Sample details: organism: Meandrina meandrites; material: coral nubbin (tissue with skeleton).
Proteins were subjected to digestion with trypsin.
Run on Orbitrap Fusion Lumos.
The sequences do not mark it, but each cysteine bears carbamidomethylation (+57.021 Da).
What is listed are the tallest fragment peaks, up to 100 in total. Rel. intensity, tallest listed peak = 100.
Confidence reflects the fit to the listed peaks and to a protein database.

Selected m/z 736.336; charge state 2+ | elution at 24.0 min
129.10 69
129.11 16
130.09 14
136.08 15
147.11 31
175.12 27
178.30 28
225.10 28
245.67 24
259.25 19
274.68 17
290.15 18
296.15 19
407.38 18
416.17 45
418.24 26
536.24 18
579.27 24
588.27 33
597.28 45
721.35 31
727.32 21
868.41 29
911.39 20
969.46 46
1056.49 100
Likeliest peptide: MFHSTFSTDDRK
Confidence in the match: almost certain, 99%
Share of listed intensity explained: 68%; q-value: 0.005; Measured neutral mass: 1470.657 Da; Residues the ladder does not order: M1-F2, S7-D9, D10-R11
Ions assigned:
y1-H2O	129.10
imm. R	129.11
y1-NH3	130.09
y1	147.11
internal HS	225.10
b3	416.17
y3	418.24
y10-H2O^2	588.27
y10^2	597.28
y6	721.35
precursor-H2O^2	727.32
y7	868.41
y8	969.46
y9	1056.49